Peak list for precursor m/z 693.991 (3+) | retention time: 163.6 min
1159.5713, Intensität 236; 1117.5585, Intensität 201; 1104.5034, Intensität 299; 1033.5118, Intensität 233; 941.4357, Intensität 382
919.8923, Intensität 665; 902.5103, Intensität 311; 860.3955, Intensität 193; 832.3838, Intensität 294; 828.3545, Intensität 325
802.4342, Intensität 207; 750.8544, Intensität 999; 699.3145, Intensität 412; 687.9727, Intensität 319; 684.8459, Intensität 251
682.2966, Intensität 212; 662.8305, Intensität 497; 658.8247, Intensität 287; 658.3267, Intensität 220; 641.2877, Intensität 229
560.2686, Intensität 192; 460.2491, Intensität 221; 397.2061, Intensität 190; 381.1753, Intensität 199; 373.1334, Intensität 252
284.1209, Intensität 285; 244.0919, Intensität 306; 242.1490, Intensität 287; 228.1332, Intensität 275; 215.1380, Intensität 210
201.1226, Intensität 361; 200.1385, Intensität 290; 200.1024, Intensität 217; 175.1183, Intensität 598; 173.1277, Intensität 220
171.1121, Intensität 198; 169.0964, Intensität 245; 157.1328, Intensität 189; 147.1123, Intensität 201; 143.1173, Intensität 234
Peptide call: ESLSYPADLYLEGSDQHR (confidence 90%)
PTMs: none
Formula: C90H134N24O33
Matched intensity: 33%
Backbone bonds with an ion: 7 of 17
Fragment ions:
mz,ion
175.1183,y1
284.1209,int. PAD
397.2061,int. PADL
560.2686,int. PADLY
699.3145,y6
750.8544,y13(2+)
828.3545,y7
832.3838,y14(2+)
941.4357,y8
1104.5034,y9

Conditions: Experimental condition: organism: Synechococcus; treatment: cyanophage infection. The proteins underwent trypsin digestion. Spectra were acquired by HCD fragmentation; the instrument was Q Exactive.